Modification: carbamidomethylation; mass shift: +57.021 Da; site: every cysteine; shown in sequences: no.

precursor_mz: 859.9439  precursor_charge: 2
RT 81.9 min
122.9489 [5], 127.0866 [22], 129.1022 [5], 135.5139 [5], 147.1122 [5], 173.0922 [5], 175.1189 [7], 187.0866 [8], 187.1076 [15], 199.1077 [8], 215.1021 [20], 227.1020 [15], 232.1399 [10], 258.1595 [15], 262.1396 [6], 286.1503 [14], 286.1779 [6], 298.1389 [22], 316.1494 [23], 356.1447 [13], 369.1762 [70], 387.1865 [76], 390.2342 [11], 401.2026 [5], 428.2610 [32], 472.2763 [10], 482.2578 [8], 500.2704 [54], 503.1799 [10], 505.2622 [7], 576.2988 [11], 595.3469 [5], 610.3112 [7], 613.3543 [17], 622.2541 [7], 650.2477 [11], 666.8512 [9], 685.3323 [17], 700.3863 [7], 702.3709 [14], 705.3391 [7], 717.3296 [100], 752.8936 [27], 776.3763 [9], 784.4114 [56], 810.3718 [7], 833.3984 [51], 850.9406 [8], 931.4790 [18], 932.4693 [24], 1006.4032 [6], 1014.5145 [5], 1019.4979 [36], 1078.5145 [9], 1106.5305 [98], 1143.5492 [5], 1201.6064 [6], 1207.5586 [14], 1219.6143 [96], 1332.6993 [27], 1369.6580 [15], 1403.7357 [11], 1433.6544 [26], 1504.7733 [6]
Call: DVTAILSSVGAEADKDK
Assignment confidence: very strong, 99%
Next best: none
Molecular formula: C72H123N19O29
Calculated monoisotopic mass: 1717.8734 Da
Precursor error: -0.1 ppm
Intensity explained: 64%
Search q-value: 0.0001
Protein match: Uncharacterized protein (AXG93_2145s1470, A0A176VYG5)
Organism: Marchantia polymorpha
Order not shown by the fragments: D1-V2
Explained peaks: {"129.10": "y1-H2O", "147.11": "y1", "173.09": "int TA", "187.11": "a2", "215.10": "b2", "262.14": "y2", "286.18": "int TAI", "298.14": "b3-H2O", "316.15": "b3", "369.18": "b4-H2O", "387.19": "b4", "390.23": "y3", "472.28": "a5", "482.26": "b5-H2O", "500.27": "b5", "505.26": "y4", "576.30": "y5", "595.35": "b6-H2O", "610.31": "y12 2+", "613.35": "b6", "666.85": "y13 2+", "700.39": "b7", "702.37": "y14 2+", "705.34": "y6", "752.89": "y15 2+", "776.38": "y7", "833.40": "y8", "850.94": "precursor-H2O 2+", "932.47": "y9", "1019.50": "y10", "1106.53": "y11", "1201.61": "y12-H2O", "1219.61": "y12", "1332.70": "y13", "1403.74": "y14", "1504.77": "y15"}
Likely interfering peptide: VWPEEM[Oxidation]FPMQPVGR (2+), giving y1 175.12, y2 232.14, y4 428.26, y7 784.41, y8 931.48, y9 1078.51, y10 1207.56, y12 1433.65

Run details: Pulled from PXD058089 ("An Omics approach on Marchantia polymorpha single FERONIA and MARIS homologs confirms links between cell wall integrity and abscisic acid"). The sample analysed here came from Marchantia polymorpha. The sample: run type: fraction series; material: thallus with rhizoids; pooled conditions: Tak-1, Tak-2, Mpfer-1, Mpmri-1; extract: strong cation exchange fractionation; fraction: SCX fraction 6. The digestion used trypsin. The spectra come from Q Exactive Plus, and fragmentation was by HCD.